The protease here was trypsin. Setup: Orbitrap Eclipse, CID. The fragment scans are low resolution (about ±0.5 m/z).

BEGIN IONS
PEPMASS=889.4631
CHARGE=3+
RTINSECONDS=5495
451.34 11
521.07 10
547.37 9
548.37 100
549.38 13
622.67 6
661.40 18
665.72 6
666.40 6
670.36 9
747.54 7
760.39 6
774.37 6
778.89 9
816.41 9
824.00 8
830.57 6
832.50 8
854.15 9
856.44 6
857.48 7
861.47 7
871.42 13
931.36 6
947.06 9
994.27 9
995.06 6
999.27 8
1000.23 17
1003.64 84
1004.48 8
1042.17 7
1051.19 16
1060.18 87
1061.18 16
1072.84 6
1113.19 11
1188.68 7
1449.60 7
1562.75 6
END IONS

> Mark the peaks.
y2 at 548.37 | b18^2 at 1060.18 | b17^2 at 1003.64 | y3 at 661.40 | b18-H2O^2 at 1051.19 | y2 isotope at 549.38 | y16^2 at 1113.19 | y1 at 451.34 | b14-H2O^2 at 816.41 | b6 at 670.36 | b16^2 at 947.06 | y14^2 at 999.27 | b10 at 1188.68 | b12 at 1449.60 | b8 at 931.36 | b11-H2O^2 at 665.72 | b13 at 1562.75 | b7 at 830.57

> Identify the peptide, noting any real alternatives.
{"NLITDIC[Carbamidomethyl]TEQC[Carbamidomethyl]TLSDQLLPK[TMTpro]": "99%"}

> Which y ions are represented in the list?
y1, y2, y3, y14 and y16.

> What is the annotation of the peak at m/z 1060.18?
That peak, m/z 1060.18, is b18^2: the first 18 residues (NLITDICTEQCTLSDQLL), charge 2+.

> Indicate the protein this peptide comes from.
Nck-associated protein 1 (NCKAP1, Q9Y2A7), residues 612 to 631.

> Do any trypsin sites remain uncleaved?
It has none.